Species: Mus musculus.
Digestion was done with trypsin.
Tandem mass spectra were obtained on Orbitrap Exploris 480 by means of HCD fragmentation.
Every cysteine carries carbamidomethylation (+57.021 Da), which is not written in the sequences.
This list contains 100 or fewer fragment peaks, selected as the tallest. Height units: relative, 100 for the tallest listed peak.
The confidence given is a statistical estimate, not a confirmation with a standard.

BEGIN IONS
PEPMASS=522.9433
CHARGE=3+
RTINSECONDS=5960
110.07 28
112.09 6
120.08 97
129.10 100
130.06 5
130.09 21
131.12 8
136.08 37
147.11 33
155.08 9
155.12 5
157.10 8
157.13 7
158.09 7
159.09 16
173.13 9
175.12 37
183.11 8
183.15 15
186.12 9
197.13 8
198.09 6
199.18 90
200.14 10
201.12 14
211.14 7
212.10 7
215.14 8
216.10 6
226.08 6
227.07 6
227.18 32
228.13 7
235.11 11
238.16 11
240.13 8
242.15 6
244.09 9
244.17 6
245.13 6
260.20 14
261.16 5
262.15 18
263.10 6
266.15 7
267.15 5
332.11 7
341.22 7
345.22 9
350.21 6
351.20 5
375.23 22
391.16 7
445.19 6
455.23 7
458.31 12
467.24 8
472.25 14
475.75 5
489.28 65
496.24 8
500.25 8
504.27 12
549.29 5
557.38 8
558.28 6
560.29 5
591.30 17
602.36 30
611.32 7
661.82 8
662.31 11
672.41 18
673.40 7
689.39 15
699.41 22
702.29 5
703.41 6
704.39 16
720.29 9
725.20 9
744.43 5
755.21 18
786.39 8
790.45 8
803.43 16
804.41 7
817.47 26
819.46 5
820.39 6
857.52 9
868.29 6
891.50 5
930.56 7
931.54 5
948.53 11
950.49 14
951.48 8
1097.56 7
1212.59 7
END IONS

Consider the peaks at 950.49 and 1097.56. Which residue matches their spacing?
The match is phenylalanine (F): gap 147.07, residue mass 147.07.

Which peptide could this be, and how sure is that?
#1 LLQDFFNGKELN[Deamidated]K: 90%

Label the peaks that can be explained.
147.11: y1, 375.23: y3, 504.27: y4, 689.39: y6, 803.43: y7, 950.49: y8, 475.75: y8^2, 1097.56: y9, 549.29: y9^2, 1212.59: y10, 227.18: b2, 129.10: y1-H2O, 130.09: y1-NH3, 786.39: y7-NH3, 467.24: y8-NH3^2, 661.82: y11-H2O^2, 662.31: y11-NH3^2, 199.18: a2, 391.16: internal QDF, 120.08: imm(F)

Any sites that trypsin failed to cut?
1, namely after K9.

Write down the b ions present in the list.
b2.

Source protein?
Heat shock cognate 71 kDa protein (Hspa8, P63017), residues 349 to 361; the same sequence is also encoded elsewhere (other genes: 2).

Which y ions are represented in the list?
y1, y3, y4, y6, y7, y8, y9 and y10.